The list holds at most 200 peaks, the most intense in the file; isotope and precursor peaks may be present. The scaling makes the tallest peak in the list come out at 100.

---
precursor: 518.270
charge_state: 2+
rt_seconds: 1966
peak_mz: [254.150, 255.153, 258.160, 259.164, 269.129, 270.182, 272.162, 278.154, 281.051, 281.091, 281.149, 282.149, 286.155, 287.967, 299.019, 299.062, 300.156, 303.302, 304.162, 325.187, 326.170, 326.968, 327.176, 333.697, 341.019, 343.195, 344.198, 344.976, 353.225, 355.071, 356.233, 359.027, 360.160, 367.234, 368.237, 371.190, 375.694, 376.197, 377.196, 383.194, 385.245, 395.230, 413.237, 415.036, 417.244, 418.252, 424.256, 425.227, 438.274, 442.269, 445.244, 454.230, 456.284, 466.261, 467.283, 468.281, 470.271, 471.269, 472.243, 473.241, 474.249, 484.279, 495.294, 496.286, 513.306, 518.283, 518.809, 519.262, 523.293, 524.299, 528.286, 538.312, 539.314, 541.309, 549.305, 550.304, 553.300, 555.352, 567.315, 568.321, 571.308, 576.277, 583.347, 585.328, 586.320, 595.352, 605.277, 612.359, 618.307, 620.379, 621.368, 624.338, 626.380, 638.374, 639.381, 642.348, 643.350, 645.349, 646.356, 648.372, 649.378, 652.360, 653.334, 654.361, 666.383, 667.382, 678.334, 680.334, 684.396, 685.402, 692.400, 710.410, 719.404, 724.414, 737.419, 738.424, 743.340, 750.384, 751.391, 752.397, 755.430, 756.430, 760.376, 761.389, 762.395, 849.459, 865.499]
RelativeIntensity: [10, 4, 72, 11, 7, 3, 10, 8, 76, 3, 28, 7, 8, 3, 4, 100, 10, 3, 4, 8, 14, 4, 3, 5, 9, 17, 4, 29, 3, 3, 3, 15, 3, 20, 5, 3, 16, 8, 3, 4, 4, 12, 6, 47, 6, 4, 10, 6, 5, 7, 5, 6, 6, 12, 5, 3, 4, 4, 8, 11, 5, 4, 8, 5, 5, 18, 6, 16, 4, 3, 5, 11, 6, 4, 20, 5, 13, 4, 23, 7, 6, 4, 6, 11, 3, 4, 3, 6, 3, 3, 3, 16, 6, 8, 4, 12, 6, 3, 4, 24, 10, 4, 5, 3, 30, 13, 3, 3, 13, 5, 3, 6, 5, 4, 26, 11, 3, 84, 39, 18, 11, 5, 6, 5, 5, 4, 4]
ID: WVPDLFMK - 0.99
Modified residues: none
Formula: C51H74N10O11S
Explained intensity: 22%
Backbone bonds with an ion: 6 of 7
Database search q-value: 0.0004
Protein's organism: Myxococcus xanthus
Neutral mass: 1034.525 Da
Residues whose order the peaks leave open: M7-K8
Marked peaks:
y2 278.154
y3 425.227
y4 538.312
y5 653.334
y6 750.384
y6++ 375.694
y7 849.459
b2 286.155
a2 258.160
a2 isotope 259.164
y6++ isotope 376.197
y4 isotope 539.314
y6 isotope 751.391
y6 2nd isotope 752.397

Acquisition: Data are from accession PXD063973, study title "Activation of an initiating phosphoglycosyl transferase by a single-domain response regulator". Biological source: Myxococcus xanthus DK 1622. Conditions of this sample: strain: DK1622 background; material: cells. Protease: trypsin. Fragmentation was carried out by HCD, with Orbitrap Exploris 480 as the instrument.